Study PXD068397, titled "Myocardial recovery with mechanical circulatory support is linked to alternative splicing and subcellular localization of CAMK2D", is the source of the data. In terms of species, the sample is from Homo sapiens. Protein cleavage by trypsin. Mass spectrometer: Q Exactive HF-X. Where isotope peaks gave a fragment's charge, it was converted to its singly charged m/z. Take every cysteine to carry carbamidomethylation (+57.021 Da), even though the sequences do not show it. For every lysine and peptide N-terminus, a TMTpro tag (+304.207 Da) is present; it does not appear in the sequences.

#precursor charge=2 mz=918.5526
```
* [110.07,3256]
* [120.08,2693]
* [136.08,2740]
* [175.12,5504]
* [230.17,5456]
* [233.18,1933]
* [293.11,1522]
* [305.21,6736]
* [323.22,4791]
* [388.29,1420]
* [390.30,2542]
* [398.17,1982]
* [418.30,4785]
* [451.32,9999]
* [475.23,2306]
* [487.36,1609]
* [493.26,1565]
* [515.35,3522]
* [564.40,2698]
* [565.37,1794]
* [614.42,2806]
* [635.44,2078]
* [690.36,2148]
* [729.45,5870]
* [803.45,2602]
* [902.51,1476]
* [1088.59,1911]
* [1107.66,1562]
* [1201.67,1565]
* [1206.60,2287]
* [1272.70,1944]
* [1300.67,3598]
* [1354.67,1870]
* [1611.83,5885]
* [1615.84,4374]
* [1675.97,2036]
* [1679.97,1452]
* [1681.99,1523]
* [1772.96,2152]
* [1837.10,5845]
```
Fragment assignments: 451.32 -> y(1) +K; 564.40 -> y(2) +L; 635.44 -> y(3) +A; 1107.66 -> y(7); 515.35 -> b(2) +PL; 614.42 -> b(3) +V; 729.45 -> b(4) +D; 1201.67 -> b(8); 1272.70 -> b(9) +A; 487.36 -> a(2); 305.21 -> tag ion
Best hit: PLVDIETEALK, 0.99
Formula: C71[13C]14H144N14[15N]4O25
Precursor mass error: +0.3 ppm
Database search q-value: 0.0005
From protein: Lipoamide acyltransferase component of branched-chain alpha-keto acid dehydrogenase complex, mitochondrial (DBT, P11182)
Position in protein: 134-144
Protein's organism: Homo sapiens
Observed mass: 1835.091 Da
Order taken from the database: P1-L2, I5-E8